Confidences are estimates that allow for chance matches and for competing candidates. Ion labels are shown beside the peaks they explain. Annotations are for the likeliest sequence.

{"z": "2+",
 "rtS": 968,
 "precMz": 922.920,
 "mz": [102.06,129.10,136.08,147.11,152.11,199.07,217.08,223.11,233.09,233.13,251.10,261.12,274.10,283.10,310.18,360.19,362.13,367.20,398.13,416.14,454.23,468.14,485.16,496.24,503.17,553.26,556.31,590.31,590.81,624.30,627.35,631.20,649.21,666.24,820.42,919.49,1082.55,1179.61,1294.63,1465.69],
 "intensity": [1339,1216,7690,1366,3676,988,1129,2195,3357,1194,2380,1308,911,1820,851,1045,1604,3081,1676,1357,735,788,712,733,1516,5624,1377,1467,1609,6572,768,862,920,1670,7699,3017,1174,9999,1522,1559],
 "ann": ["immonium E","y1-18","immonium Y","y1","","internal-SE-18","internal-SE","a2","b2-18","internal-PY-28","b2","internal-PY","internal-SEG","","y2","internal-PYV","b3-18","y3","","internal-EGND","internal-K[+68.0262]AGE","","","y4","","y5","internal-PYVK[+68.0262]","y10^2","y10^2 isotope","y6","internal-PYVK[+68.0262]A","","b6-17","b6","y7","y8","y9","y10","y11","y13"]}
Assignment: YSEGNDPYVK[+68.0262]AGEGYK
Probability correct: 99%
Other possibilities: none
Molecular formula: C83H117N19O29 | Theoretical neutral mass: 1843.8265 Da | Matched intensity: 88% | Organism: Escherichia coli | Neutral mass: 1843.825 Da

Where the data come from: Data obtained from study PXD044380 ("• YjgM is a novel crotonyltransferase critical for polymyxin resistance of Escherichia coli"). This sample is of Escherichia coli origin. The sample: material: whole-cell protein; genotype: wild type; extract: crotonyl-lysine peptide enrichment. Enzyme: trypsin. Note that the data were acquired on Q Exactive with HCD fragmentation.